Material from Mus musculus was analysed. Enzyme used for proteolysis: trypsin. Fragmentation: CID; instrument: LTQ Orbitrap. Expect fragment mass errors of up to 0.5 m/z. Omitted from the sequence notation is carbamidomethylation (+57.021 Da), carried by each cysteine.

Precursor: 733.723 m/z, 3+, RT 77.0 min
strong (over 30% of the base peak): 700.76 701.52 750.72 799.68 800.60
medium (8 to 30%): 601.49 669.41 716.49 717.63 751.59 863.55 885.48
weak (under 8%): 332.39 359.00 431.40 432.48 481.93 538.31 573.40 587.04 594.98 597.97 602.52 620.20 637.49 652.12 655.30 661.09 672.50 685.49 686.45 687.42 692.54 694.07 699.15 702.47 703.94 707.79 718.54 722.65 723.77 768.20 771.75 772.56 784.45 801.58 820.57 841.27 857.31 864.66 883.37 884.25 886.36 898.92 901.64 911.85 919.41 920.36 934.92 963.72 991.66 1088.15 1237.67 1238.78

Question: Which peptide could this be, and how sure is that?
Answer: AFLVGIVVPDPEVM[Oxidation]PSWAQK, near certain, 99%

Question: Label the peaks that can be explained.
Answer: 716.49 is y6+; 863.55 is y7+; 594.98 is y10++; 700.76 is y12++; 750.72 is y13++; 332.39 is b3+; 431.40 is b4+; 601.49 is b6+; 799.68 is b8+; 602.52 is b6+ iso1; 717.63 is y6+ iso1; 864.66 is y7+ iso1

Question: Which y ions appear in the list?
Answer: y6, y7, y10, y12 and y13.

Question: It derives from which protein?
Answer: Long-chain-fatty-acid--CoA ligase 6 (Acsl6, Q91WC3), residues 595 to 614.

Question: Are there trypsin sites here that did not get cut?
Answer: No site was missed.